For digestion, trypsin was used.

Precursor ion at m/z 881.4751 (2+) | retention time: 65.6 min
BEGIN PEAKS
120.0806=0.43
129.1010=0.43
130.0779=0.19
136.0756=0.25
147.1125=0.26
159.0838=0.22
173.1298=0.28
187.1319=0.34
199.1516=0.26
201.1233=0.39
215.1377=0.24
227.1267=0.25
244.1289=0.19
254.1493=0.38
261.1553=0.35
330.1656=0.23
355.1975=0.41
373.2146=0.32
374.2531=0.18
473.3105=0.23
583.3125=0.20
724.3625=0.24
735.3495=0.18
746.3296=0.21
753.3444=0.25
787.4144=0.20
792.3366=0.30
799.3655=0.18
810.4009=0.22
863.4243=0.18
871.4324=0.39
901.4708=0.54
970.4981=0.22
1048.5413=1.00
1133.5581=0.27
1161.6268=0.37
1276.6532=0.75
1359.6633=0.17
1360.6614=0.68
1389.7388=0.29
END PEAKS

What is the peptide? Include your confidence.
GTLTLDIFNDAQVLNK (prob. 99%)

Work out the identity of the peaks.
imm F at 120.0806 | y1-H2O at 129.1010 | y1 at 147.1125 | int TL at 215.1377 | y2-NH3 at 244.1289 | b3-H2O at 254.1493 | y2 at 261.1553 | int TLD at 330.1656 | b4-H2O at 355.1975 | y4 at 473.3105 | b6-H2O at 583.3125 | y8 at 901.4708 | y9 at 1048.5413 | y10 at 1161.6268 | y11 at 1276.6532 | y12 at 1389.7388

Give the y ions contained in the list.
y1, y2, y4, y8, y9, y10, y11 and y12.